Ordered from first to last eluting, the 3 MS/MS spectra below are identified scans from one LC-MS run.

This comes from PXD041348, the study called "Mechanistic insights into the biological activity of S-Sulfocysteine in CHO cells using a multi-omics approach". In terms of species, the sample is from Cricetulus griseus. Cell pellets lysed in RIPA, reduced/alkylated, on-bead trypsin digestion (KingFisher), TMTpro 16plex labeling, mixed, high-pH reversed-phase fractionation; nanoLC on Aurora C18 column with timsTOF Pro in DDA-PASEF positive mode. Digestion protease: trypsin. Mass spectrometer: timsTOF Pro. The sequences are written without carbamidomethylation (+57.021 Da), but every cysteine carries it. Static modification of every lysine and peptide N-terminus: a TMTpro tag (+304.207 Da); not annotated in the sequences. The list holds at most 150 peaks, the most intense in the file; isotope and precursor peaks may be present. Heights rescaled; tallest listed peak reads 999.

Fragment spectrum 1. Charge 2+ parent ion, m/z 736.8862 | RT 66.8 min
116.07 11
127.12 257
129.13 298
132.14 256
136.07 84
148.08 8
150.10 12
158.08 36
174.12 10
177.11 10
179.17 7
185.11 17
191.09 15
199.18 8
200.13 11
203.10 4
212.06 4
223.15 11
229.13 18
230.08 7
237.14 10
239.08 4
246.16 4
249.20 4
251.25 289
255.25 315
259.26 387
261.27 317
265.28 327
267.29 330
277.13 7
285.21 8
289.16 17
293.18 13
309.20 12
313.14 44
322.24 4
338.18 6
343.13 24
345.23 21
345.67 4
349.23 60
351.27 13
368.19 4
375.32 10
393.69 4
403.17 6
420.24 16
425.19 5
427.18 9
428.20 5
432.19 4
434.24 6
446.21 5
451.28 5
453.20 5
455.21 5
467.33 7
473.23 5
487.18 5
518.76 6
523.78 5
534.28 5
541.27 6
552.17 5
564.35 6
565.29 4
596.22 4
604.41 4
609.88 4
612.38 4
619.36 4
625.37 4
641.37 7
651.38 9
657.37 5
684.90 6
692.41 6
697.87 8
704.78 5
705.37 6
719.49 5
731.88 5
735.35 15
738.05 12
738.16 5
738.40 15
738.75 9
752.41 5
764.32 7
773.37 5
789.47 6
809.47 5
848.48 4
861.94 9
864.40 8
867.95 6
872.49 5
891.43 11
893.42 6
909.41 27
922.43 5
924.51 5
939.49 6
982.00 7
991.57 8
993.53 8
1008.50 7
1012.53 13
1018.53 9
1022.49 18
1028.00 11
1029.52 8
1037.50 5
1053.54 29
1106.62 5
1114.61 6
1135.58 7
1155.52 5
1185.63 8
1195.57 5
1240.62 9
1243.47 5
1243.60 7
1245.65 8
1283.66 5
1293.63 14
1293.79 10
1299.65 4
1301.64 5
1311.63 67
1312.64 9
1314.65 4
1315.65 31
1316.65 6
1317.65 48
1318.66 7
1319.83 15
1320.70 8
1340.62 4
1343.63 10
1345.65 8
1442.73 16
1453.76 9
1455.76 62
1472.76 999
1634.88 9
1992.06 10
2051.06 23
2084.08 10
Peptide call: DNGGSSSILYR, 0.90
Chemical formula: C56[13C]7H102N16[15N]2O22
Bond coverage: 6 of 10
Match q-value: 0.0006
Explained peaks:
* 1472.76 = prec
* 129.13 = tag reporter
* 127.12 = tag reporter
* 132.14 = tag reporter
* 136.07 = imm. Y
* 1053.54 = y10
* 909.41 = b7
* 1022.49 = b8
* 420.24 = b1
* 651.38 = y5
* 1135.58 = b9
* 939.49 = y9
* 434.24 = y3-NH3
* 518.76 = y10-NH3^2+
* 564.35 = y4
* 338.18 = y2
* 534.28 = b2

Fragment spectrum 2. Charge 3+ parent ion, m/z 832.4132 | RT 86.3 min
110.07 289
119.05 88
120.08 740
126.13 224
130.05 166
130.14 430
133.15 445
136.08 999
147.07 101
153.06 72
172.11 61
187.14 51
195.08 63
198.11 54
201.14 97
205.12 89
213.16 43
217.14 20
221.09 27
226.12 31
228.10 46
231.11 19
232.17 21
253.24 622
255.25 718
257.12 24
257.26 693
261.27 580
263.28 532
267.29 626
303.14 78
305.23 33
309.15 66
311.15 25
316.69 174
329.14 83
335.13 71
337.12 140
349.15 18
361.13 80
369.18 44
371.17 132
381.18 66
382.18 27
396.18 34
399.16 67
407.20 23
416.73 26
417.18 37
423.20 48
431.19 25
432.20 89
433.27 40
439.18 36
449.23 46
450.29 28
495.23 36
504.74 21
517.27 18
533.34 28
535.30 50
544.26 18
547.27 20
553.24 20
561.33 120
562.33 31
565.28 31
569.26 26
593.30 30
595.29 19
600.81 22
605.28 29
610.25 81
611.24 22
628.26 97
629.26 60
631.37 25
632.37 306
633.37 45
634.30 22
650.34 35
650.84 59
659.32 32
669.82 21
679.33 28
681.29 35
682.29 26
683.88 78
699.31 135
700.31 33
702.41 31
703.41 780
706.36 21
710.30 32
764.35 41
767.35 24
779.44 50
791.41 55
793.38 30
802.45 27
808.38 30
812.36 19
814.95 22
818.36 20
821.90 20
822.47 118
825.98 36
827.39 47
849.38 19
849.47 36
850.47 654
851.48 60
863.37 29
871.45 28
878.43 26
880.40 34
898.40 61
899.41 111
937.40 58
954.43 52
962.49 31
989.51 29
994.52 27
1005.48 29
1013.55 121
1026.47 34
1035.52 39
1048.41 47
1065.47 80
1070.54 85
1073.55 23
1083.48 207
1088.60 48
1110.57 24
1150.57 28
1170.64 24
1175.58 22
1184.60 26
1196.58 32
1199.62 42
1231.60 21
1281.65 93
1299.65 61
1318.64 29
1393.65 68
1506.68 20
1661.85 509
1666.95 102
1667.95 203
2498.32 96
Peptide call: QQAAFYGQTLGQAQAHSQEQ, 0.99
Chemical formula: C101[13C]7H164N30[15N]2O36
Bond coverage: 14 of 19
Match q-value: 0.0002
Protein's organism: Cricetulus griseus
Explained peaks:
* 136.08 = imm. Y
* 703.41 = b4
* 120.08 = imm. F
* 850.47 = b5
* 133.15 = tag reporter
* 130.14 = tag reporter
* 632.37 = b3
* 110.07 = imm. H
* 126.13 = tag reporter
* 1083.48 = y10
* 699.31 = y6
* 1013.55 = b6
* 561.33 = b2
* 628.26 = y5
* 1281.65 = b9-H2O
* 1070.54 = b7
* 610.25 = y5-H2O
* 1065.47 = y10-H2O
* 1299.65 = b9
* 898.40 = y8
* 851.48 = b5 13C
* 629.26 = y5 13C
* 633.37 = b3 13C
* 433.27 = b1
* 681.29 = y6-H2O
* 1026.47 = y9
* 880.40 = y8-H2O
* 700.31 = y6 13C
* 1196.58 = y11
* 562.33 = b2 13C
* 533.34 = a2
* 994.52 = b16-NH3^2+
* 382.18 = AFY internal
* 682.29 = y6-H2O 13C
* 257.12 = GQA internal
* 1110.57 = b18^2+
* 611.24 = y5-NH3
* 349.15 = YGQ internal

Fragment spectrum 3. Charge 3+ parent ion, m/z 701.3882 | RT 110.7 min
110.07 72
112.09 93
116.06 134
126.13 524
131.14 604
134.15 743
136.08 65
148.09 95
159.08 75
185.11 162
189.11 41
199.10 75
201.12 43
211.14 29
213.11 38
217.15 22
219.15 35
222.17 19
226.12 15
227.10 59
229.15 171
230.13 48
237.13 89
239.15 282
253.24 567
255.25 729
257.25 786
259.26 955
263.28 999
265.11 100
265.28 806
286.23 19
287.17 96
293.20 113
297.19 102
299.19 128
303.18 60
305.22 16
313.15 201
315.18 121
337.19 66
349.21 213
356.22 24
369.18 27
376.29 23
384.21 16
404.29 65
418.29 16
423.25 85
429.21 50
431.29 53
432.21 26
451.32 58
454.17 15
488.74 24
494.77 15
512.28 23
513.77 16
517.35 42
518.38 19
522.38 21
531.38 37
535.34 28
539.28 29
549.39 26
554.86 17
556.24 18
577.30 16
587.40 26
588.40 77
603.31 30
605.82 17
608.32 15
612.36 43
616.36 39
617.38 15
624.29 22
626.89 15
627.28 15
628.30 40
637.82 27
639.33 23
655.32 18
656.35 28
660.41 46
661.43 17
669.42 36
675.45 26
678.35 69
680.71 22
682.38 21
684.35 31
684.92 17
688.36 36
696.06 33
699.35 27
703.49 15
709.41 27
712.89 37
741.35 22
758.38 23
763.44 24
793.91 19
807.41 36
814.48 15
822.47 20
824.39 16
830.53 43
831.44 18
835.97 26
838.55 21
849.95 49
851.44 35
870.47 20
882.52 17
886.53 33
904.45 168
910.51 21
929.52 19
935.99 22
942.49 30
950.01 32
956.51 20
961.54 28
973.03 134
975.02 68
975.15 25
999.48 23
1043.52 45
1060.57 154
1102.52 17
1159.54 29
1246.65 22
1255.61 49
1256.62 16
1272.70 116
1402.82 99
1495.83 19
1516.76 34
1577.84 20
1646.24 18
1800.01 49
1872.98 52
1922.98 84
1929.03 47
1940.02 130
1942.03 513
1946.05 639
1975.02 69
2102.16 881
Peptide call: VIALEPDRPEVFEQR, 0.90
Chemical formula: C88[13C]7H153N23[15N]2O28
Bond coverage: 9 of 14
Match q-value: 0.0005
Explained peaks:
* 2102.16 = prec
* 134.15 = tag reporter
* 131.14 = tag reporter
* 126.13 = tag reporter
* 904.45 = y7
* 1060.57 = y8
* 112.09 = imm. R-NH3
* 588.40 = b3
* 678.35 = y5
* 404.29 = b1
* 303.18 = y2
* 1255.61 = y10-NH3
* 849.95 = y14^2+
* 1800.01 = b13
* 1043.52 = y8-NH3
* 830.53 = b5
* 628.30 = y10-NH3^2+
* 807.41 = y6
* 432.21 = y3
* 835.97 = b12^2+
* 376.29 = a1
* 1256.62 = y10-NH3 13C
* 305.22 = intact tag